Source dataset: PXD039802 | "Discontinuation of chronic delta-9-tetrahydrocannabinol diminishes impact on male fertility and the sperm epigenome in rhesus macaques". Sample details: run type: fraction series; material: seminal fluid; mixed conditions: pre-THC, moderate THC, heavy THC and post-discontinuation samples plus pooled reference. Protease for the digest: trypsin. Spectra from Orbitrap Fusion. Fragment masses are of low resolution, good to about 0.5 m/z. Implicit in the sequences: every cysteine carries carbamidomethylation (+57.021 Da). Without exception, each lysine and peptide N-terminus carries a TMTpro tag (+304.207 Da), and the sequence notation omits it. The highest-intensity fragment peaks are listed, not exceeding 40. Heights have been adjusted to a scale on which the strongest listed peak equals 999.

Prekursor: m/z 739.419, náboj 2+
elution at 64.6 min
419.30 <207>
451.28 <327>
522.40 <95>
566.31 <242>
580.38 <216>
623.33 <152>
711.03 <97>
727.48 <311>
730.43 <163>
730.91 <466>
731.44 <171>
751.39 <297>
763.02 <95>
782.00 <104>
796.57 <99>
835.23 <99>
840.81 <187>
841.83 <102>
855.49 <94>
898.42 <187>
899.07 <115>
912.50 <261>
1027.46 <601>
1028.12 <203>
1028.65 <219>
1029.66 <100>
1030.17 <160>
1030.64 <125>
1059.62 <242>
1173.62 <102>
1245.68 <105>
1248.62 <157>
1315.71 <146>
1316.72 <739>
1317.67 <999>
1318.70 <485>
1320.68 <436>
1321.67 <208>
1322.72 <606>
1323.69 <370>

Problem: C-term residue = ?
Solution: Lysine, i.e. K.

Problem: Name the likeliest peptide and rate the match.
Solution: NFGQFEK
Posterior probability: 99%
Not ruled out: nothing close

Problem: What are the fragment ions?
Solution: b(1) at 419.30 | y(1) at 451.28 | b(2) at 566.31 | y(2) at 580.38 | b(3) at 623.33 | y(3) at 727.48 | precursor-H2O(2+) at 730.43 | b(4) at 751.39 | y(4) at 855.49 | b(5) at 898.42 | y(5) at 912.50 | b(6) at 1027.46 | y(6) at 1059.62

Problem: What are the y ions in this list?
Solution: y1, y2, y3, y4, y5 and y6.

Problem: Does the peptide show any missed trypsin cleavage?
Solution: Zero missed sites.